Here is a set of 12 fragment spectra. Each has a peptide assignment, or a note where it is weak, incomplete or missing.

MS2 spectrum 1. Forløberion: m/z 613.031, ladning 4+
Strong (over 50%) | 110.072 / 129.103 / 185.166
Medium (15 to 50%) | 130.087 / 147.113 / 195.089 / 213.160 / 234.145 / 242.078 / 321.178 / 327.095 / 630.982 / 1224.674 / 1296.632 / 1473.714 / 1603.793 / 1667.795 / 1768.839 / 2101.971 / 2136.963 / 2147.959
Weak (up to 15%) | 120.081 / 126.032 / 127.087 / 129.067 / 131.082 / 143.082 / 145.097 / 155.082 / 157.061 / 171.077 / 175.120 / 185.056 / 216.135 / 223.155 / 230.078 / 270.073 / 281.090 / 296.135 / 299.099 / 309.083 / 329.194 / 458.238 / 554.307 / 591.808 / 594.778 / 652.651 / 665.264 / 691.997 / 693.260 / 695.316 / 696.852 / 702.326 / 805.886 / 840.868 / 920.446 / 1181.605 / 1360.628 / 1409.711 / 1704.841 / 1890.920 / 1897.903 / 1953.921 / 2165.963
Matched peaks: y1 147.113, y2 234.145, y3 321.178, y4 458.238, y6 702.326, y12 1360.628, y13 1473.714, y14^2+ 805.886, y15 1667.795, y16 1768.839, y17^2+ 920.446, y19 1953.921, b2 213.160, y1-H2O 129.103, y1-NH3 130.087, y2-H2O 216.135, y11-CH4SO 1181.605, y12-CH4SO 1296.632, y13-CH4SO 1409.711, y15-CH4SO 1603.793, y16-CH4SO 1704.841, a2 185.166, internal GA 129.067, internal GH 195.089, internal DN 230.078, internal LS(+79.97) 281.090, internal TGH 296.135, immonium H 110.072
Rank 1: VLS(+79.97)DGGATGHIDNSVSRPM(+15.99)HSSK selected as M+1
Posterior probability: 0.70
Close rivals: VLS(+79.97)DGGATGHIDNSVSRP(+15.99)MHSSK selected as M+1, probability 0.25
The fragments leave the site open.
Protein: Uncharacterized protein (A0A913WR38)
Protein positions: 224-246
Taxon: Exaiptasia diaphana
Measured neutral mass: 2448.095 Da (M+1 peak)

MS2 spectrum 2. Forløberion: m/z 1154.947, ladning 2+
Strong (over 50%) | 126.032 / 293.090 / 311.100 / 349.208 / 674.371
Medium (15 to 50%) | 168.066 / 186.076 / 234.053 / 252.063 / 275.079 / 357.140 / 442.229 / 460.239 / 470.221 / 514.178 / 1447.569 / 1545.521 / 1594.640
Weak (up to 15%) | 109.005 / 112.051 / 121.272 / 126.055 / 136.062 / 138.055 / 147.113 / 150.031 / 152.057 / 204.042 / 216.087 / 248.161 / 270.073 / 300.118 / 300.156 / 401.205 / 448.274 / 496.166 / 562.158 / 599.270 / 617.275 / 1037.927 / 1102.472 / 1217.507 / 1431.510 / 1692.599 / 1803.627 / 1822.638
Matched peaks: y1 147.113, y2 248.161, y3 349.208, y4 448.274, y6 674.371, y13 1545.521, y14 1692.599, b6 617.275, y10-H3PO4 1102.472, y11-H3PO4 1217.507, y13-H3PO4 1447.569, y14-H3PO4 1594.640, y15-H2O 1803.627, b3-H2O 300.118, b4-H2O 357.140, b5-H2O 470.221, b6-H2O 599.270, internal GLE 300.156, internal TGLE 401.205
Rank 1: ESTGLEFDDDDDS(+79.97)EPEVTTK
Posterior probability: 0.90
Close rivals: none in contention
Formula: C91H138N21O47P
Explained intensity: 42%
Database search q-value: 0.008
Protein: Uncharacterized protein (A0A913WWE5)
Protein positions: 2794-2813
Taxon: Exaiptasia diaphana
Measured neutral mass: 2307.879 Da

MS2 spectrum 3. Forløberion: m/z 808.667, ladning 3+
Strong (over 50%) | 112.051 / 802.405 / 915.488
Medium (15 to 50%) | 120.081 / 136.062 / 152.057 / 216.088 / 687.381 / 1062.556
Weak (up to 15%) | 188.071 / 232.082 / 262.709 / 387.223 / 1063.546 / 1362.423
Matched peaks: y4 387.223, y7 687.381, y8 802.405, y9 915.488, y10 1062.556, b12 1362.423, immonium F 120.081
Rank 1: DFDKDS(+79.97)DDEGSAFLDGSRPTAV
Posterior probability: 0.40
Close rivals: DFDKDSDDEGS(+79.97)AFLDGSRPTAV, probability 0.20
The fragments leave the site open.
Measured neutral mass: 2422.979 Da

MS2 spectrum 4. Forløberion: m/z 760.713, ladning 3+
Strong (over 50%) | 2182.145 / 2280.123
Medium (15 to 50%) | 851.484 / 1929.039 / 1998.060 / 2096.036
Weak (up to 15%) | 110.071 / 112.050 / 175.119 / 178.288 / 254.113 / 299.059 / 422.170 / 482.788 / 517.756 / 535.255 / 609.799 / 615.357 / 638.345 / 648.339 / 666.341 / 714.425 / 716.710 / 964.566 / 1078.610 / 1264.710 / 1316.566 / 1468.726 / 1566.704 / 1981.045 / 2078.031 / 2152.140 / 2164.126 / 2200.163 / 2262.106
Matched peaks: y1 175.119, y5 615.357, y6 714.425, y7 851.484, y8 964.566, y8^2+ 482.788, y9 1078.610, y11 1264.710, y17 1929.039, y18 2096.036, b12 1316.566, b14 1566.704, y18-H3PO4 1998.060, y18-H2O 2078.031, b3-H3PO4 254.113, b12-H3PO4^2+ 609.799, b13-H3PO4^2+ 666.341, b14-H3PO4 1468.726, prec 2280.123, immonium H 110.071
Rank 1: SPS(+79.97)PARNPESVNIHVNNLVR
Posterior probability: 0.45
Close rivals: S(+79.97)PSPARNPESVNIHVNNLVR, probability 0.45
The fragments leave the site open.
Measured neutral mass: 2279.117 Da

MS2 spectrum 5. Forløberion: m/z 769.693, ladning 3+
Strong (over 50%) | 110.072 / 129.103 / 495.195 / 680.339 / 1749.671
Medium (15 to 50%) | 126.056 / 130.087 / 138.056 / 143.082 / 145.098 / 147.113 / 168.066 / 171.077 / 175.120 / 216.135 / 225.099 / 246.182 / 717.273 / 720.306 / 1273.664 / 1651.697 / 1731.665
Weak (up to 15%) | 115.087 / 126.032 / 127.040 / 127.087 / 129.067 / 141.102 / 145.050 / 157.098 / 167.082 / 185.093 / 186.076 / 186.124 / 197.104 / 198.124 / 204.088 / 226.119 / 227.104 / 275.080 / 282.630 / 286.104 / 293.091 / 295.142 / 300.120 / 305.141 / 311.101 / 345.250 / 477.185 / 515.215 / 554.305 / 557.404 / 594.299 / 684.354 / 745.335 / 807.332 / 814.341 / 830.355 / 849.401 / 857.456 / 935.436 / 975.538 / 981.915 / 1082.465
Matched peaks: y1 147.113, y2 246.182, y3 345.250, y5 557.404, y9 975.538, y12 1273.664, y16^2+ 857.456, b2 225.099, b16 1749.671, y1-H2O 129.103, y1-NH3 130.087, b5-H3PO4 495.195, b7-H3PO4 720.306, b8-H3PO4 807.332, b9-H3PO4 935.436, b16-H3PO4 1651.697, b16-H2O 1731.665, a2 197.104, internal PS-CO 157.098, internal PS-H2O 167.082, internal PS 185.093, internal PQ-CO 198.124, internal SK 216.135, internal PQ 226.119, immonium H 110.072
Rank 1: HSSNS(+79.97)PQSKPSNTDSDIVVVK selected as M+1
Posterior probability: 0.85
Close rivals: HSS(+79.97)NSPQSKPSNTDSDIVVVK selected as M+1, probability 0.15
The fragments leave the site open.
Formula: C92H153N28O39P
Explained intensity: 62%
Measured neutral mass: 2306.057 Da (M+1 peak)

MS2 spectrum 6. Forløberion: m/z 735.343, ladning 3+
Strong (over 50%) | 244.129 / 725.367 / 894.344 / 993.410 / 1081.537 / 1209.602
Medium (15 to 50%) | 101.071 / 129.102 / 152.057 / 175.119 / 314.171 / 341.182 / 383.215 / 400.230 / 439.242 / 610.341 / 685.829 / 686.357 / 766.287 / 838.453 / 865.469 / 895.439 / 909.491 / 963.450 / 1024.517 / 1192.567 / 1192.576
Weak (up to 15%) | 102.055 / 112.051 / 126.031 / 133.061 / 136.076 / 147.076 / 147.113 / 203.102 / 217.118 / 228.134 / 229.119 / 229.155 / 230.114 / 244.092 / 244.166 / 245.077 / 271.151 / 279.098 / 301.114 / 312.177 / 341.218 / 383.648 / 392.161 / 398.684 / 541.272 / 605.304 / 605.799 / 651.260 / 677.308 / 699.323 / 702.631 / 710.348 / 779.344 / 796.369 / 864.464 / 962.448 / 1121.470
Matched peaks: y1 175.119, y2 312.177, y3 383.215, y5 610.341, y6 725.367, y7 838.453, y8 909.491, y9 1024.517, y10 1081.537, y10^2+ 541.272, y11 1209.602, y11^2+ 605.304, b2 271.151, b5 651.260, b6 766.287, b6^2+ 383.648, b7 894.344, b8 993.410, b9 1121.470, y11-NH3 1192.567, y13-NH3^2+ 710.348, b4-H3PO4 439.242, b7-H3PO4 796.369, b7-H3PO4^2+ 398.684, b8-H3PO4 895.439, internal QV 228.134, internal ID 229.119, internal DQ 244.092, internal QGD 301.114, immonium Q 101.071
Rank 1: RNS(+79.97)VNDQVQGDAIDNIAHR selected as M+2
Posterior probability: 0.99
Close rivals: none in contention
Formula: C85H141N32O35P
Explained intensity: 57%
Protein: SH3 and multiple ankyrin repeat domains protein 2-like (A0A913XE25)
Protein positions: 1053-1071
Taxon: Exaiptasia diaphana
Measured neutral mass: 2203.007 Da (M+2 peak)

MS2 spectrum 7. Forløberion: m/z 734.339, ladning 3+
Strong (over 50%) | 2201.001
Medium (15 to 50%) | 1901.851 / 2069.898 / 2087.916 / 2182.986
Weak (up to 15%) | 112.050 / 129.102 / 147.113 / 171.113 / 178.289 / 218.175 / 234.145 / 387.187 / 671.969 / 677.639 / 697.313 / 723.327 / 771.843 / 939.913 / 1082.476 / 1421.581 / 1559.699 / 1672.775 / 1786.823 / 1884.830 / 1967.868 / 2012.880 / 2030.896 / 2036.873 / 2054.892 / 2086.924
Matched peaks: y1 147.113, y2 234.145, y13^2+ 723.327, y14 1559.699, y15 1672.775, y16 1786.823, y17 1901.851, y18 2030.896, y18^3+ 677.639, y19 2087.916, b2 171.113, b13 1421.581, b18 1967.868, b19 2054.892, y1-H2O 129.102, y14-NH3^2+ 771.843, y17-NH3 1884.830, y18-H2O 2012.880, y19-H2O 2069.898, b19-H2O 2036.873, prec 2201.001
Rank 1: LGEDNINVVEGNEQFISASK with a calcium ion in place of two protons (+37.947 Da); the site is not settled
Posterior probability: 0.90
Close rivals: none in contention
Protein: Serine protease 1 (PRSS1, P00760)
Protein positions: 73-92
Taxon: Bos taurus
Measured neutral mass: 2199.995 Da

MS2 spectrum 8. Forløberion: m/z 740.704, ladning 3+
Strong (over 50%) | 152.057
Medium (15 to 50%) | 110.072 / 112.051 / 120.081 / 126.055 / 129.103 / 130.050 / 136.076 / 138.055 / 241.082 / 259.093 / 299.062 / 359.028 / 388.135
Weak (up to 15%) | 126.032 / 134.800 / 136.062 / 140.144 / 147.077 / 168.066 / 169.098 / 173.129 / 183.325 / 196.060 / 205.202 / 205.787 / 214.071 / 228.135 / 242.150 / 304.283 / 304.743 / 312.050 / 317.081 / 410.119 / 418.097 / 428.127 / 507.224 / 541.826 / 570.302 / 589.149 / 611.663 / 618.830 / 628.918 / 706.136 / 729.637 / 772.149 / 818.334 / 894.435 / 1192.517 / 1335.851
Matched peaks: b2 259.093, y1-H2O 129.103, b2-H2O 241.082
Rank 1: EENQVKRMSSADLLNDELK selected as M+1
Posterior probability: 0.45
Close rivals: none in contention
Measured neutral mass: 2219.090 Da (M+1 peak)

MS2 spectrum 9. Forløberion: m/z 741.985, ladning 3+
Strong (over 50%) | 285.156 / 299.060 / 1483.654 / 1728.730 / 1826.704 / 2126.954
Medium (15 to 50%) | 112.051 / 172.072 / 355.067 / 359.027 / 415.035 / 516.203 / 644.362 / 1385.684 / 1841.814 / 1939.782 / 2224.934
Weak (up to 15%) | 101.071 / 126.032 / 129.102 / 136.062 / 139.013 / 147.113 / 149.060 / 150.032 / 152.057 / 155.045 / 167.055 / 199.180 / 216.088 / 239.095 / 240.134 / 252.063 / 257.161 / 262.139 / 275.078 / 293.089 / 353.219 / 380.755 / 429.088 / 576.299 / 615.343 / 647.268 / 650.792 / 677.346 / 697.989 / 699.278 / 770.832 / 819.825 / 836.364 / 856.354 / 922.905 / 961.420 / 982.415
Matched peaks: y1 147.113, y2 262.139, y5 615.343, y8 982.415, y12^2+ 699.278, y16 1826.704, y17 1939.782, y17^3+ 647.268, b2 172.072, b3 285.156, y1-H2O 129.102, y15-H3PO4^2+ 836.364, y16-H3PO4 1728.730, y17-H3PO4 1841.814, b2-NH3 155.045, a3 257.161, immonium Q 101.071
Rank 1: GNLLGN(+0.98)QEGEDNAES(+79.97)PKQDK
Posterior probability: 0.60
Close rivals: GNLLGNQEGEDN(+0.98)AES(+79.97)PKQDK, probability 0.15; GNLLGNQ(+0.98)EGEDNAES(+79.97)PKQDK, probability 0.10
Measured neutral mass: 2222.933 Da

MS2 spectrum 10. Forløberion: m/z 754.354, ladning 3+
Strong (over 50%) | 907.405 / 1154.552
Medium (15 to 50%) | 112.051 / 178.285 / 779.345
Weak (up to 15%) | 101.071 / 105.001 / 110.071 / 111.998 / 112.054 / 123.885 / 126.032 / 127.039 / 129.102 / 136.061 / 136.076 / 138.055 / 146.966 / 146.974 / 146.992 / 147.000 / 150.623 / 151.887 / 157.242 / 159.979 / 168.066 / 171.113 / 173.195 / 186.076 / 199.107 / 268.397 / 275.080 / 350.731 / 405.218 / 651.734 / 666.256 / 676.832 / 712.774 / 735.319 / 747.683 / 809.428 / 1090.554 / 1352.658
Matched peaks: y3^2+ 199.107, y7 809.428, y7^2+ 405.218, y10 1154.552, y12 1352.658, y12^2+ 676.832, b6 666.256, b7 779.345, b8 907.405, y1-H2O 129.102, y10-CH4SO 1090.554, prec-H2O^3+ 747.683, internal GI 171.113, immonium Q 101.071, immonium Y 136.076
Rank 1: RSST(+79.97)PGIQPTPM(+15.99)TNANLYSK selected as M+2
Posterior probability: 0.30
Close rivals: RSS(+79.97)TPGIQPTPM(+15.99)TNANLYSK selected as M+2, probability 0.10; RS(+79.97)STPGIQPTPM(+15.99)TNANLYSK selected as M+2, probability 0.10
The fragments leave the site open.
Measured neutral mass: 2260.040 Da (M+2 peak)

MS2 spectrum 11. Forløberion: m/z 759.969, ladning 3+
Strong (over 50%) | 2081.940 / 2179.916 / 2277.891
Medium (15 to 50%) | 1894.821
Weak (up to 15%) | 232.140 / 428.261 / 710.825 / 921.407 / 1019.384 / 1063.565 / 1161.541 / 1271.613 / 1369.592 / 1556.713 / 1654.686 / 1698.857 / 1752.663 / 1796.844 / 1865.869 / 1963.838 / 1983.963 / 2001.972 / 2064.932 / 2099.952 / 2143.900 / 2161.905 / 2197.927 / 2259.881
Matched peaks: y2 232.140, y4 428.261, y10 1161.541, y16 1894.821, y10-H3PO4 1063.565, y16-H3PO4 1796.844, y17-H3PO4 1963.838, b9-H3PO4 1019.384, b12-H3PO4 1369.592, b15-H3PO4 1752.663, prec 2277.891
Rank 1: SES(+79.97)PPRSES(+79.97)PPRSES(+79.97)PVGR
Posterior probability: 0.40
Close rivals: S(+79.97)ESPPRSES(+79.97)PPRSES(+79.97)PVGR, probability 0.20; SES(+79.97)PPRSES(+79.97)PPRS(+79.97)ESPVGR, probability 0.10; SES(+79.97)PPRS(+79.97)ESPPRSES(+79.97)PVGR, probability 0.05
The fragments leave the site open.
Measured neutral mass: 2276.885 Da

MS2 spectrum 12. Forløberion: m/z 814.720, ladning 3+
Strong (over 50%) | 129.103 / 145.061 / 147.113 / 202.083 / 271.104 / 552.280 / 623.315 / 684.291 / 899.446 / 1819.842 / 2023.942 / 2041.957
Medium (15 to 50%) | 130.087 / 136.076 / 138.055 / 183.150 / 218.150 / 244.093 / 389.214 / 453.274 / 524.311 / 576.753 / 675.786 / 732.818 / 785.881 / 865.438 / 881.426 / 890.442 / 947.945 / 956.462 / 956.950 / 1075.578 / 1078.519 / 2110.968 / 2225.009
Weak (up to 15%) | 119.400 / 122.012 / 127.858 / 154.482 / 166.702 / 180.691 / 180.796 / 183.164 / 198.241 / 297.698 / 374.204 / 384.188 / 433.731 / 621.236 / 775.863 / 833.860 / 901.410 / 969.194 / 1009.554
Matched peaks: y1 147.113, y2 218.150, y4 389.214, y5 552.280, y6 623.315, y8 865.438, y10 1075.578, y17^2+ 956.462, b2 145.061, b3 202.083, b17 1819.842, b20 2110.968, b21 2225.009, y1-H2O 129.103, y1-NH3 130.087, y17-NH3^2+ 947.945, y18-NH3 2023.942, b4-H2O 271.104, b5-H2O 384.188, internal PILE 453.274, internal PILEA 524.311, immonium Y 136.076
Rank 1: SGGSLEDQVIQTNPILEAYGNAK with a calcium ion in place of two protons (+37.947 Da); the site is not settled
Posterior probability: 0.90
Close rivals: none in contention
Measured neutral mass: 2441.138 Da

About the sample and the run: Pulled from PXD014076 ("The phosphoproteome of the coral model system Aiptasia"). Sampled organism(s): Exaiptasia diaphana. For digestion, trypsin was used. Fragment m/z values are singly charged equivalents where a charge could be assigned, and as recorded otherwise.